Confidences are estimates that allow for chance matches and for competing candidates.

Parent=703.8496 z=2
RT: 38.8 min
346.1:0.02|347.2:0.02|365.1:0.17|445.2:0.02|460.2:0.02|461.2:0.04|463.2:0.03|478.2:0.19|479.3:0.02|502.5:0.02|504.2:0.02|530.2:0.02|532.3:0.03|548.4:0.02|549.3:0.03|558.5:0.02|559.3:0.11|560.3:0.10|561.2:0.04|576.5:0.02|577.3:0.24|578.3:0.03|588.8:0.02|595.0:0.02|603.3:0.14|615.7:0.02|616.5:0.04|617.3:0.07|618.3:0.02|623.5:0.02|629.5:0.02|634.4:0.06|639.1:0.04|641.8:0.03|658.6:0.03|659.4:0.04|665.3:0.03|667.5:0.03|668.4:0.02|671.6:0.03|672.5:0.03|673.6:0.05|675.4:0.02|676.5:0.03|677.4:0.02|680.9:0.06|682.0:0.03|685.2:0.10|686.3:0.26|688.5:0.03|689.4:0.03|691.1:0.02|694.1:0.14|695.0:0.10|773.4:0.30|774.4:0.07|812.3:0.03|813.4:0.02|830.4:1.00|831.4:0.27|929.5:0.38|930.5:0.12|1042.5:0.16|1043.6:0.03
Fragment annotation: {"365.1": "b3", "460.2": "b4-18", "461.2": "b4-17", "478.2": "b4", "479.3": "b4 isotope", "504.2": "y4", "549.3": "a5", "559.3": "b5-18", "561.2": "y5", "577.3": "b5", "578.3": "b5 isotope", "603.3": "y11(2+)", "617.3": "b6-17", "618.3": "b6-17 isotope", "634.4": "b6", "773.4": "y7", "774.4": "y7 isotope", "812.3": "y8-18", "830.4": "y8", "831.4": "y8 isotope", "929.5": "y9", "930.5": "y9 isotope", "1042.5": "y10", "1043.6": "y10 isotope"}
Putative IDs:
  NSYLVGPDGTVER: confident
Modifications: none
Backbone bonds with an ion: 7 of 12
Measured neutral mass: 1405.685 Da
Residues the ladder does not order: N1-S2, P7-D8, T10-R13

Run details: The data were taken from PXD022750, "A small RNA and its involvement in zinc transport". Sample organism: Haloferax volcanii. The study characterises the small RNA s479 of the halophilic archaeon Haloferax volcanii by comparing a s479 deletion strain with the wild type. Triplicate cultures of each strain were split into cytosolic and membrane fractions, and each fraction was analysed by label-free GeLC-MS/MS to find proteins under s479 control. Experimental condition: strain: H66; genotype: wild type; material: cells; extract: cytosolic fraction; medium: Hv-Ca medium with uracil; time: exponential phase (OD650 0.6-0.74). Enzyme used for proteolysis: trypsin. The instrument in this experiment was LTQ Orbitrap Velos; ions were fragmented by CID. Low-resolution MS/MS; allow 0.5 m/z on fragment masses.